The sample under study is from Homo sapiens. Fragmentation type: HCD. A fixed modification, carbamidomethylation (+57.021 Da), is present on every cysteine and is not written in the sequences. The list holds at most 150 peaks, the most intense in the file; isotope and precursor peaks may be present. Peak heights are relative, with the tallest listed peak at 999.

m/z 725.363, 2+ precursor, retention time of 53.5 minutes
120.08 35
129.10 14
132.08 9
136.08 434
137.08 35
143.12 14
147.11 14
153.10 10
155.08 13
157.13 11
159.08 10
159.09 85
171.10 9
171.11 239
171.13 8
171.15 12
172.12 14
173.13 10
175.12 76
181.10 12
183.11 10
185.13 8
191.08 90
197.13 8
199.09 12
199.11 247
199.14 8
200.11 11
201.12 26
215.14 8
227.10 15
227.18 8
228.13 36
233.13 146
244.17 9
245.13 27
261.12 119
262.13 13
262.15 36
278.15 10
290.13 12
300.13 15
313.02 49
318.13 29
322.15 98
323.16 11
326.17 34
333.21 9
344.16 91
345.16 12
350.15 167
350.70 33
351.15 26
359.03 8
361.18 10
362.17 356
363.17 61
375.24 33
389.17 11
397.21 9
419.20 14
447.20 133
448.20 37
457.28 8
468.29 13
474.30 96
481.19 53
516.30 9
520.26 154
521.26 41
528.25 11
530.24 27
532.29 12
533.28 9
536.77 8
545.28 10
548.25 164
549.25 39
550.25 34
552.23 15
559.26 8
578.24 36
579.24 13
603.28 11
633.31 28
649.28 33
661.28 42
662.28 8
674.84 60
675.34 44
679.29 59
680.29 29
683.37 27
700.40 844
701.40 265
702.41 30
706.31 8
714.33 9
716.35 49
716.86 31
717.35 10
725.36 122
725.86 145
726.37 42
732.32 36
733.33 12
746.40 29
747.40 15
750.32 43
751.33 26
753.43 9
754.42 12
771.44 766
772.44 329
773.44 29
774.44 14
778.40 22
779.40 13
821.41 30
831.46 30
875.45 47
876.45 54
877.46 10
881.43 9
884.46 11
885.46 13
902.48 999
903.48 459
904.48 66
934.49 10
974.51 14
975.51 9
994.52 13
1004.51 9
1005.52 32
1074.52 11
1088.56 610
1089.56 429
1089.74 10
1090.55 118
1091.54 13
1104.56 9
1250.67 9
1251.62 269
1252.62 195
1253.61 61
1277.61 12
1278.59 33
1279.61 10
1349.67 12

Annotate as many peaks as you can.
175.12 y1, 262.15 y2, 375.24 y3, 474.30 y4, 700.40 y6, 350.70 y6^2, 771.44 y7, 902.48 y8, 1088.56 y9, 1251.62 y10, 674.84 y11^2, 199.11 b2, 362.17 b3, 548.25 b4, 679.29 b5, 245.13 y2-NH3, 457.28 y4-NH3, 683.37 y6-NH3, 884.46 y8-H2O, 885.46 y8-NH3, 181.10 b2-H2O, 344.16 b3-H2O, 530.24 b4-H2O, 661.28 b5-H2O, 732.32 b6-H2O, 171.11 a2, 520.26 a4, 716.35 precursor-H2O^2, 725.36 precursor^2, 173.13 internal IS-CO, 183.11 internal IS-H2O, 201.12 internal IS, 227.10 internal PE, 233.13 internal PY-CO, 261.12 internal PY, 290.13 internal WM-CO, 318.13 internal WM, 322.15 internal YW-CO, 326.17 internal PEV, 350.15 internal YW, 389.17 internal WMA, 397.21 internal APEV, 447.20 internal PYW, 481.19 internal YWM, 552.23 internal YWMA, 578.24 internal PYWM, 649.28 internal PYWMA, 136.08 imm Y, 159.09 imm W, 137.08 imm Y isotope, 172.12 a2 isotope, 200.11 b2 isotope, 262.13 internal PY isotope, 323.16 internal YW-CO isotope, 345.16 b3-H2O isotope, 351.15 internal YW isotope, 363.17 b3 isotope, 448.20 internal PYW isotope, 521.26 a4 isotope, 549.25 b4 isotope, 579.24 internal PYWM isotope, 662.28 b5-H2O isotope, 675.34 y11^2 isotope, 680.29 b5 isotope, 701.40 y6 isotope, 702.41 y6 2nd isotope, 716.86 precursor-H2O^2 isotope, 717.35 precursor-H2O^2 2nd isotope, 725.86 precursor^2 isotope, 726.37 precursor^2 2nd isotope, 733.33 b6-H2O isotope, 772.44 y7 isotope, 773.44 y7 2nd isotope, 774.44 y7 3rd isotope, 903.48 y8 isotope, 904.48 y8 2nd isotope, 1089.56 y9 isotope, 1090.55 y9 2nd isotope, 1252.62 y10 isotope, 1253.61 y10 2nd isotope

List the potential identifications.
TPYWMAPEVISR (prob. 99%)

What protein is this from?
Serine/threonine-protein kinase PAK 5 (PAK5, Q9P286), residues 606 to 617; number of other genes with the same peptide: 1.

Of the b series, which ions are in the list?
b2, b3, b4 and b5.

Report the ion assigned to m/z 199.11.
m/z: 199.11 | Ion: b2 | Description: the first 2 residues (TP), charge 1+

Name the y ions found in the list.
y1, y2, y3, y4, y6, y7, y8, y9, y10 and y11.